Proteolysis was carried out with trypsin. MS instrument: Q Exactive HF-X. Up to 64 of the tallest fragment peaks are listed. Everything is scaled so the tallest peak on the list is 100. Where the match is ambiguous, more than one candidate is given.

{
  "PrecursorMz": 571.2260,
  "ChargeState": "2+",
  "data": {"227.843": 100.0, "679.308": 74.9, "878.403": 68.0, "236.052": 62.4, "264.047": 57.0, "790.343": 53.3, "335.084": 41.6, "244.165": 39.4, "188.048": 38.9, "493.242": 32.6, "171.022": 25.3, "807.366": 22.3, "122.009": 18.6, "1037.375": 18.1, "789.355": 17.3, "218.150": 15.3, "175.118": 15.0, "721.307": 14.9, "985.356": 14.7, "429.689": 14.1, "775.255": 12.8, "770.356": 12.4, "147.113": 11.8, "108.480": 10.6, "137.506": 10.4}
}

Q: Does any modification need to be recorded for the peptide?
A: Yes. Modification entry: methylthio (MMTS) blocking on C2.

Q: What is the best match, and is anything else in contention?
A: {"NC[+45.9877]AQGEGSMAK": "99%"}

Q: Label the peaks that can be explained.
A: y1 at 147.113, y2 at 218.150, a2 at 236.052, b2 at 264.047, b3 at 335.084, y5 at 493.242, y7 at 679.308, b8-H2O at 775.255, y8-H2O at 789.355, y8-NH3 at 790.343, y8 at 807.366, y9 at 878.403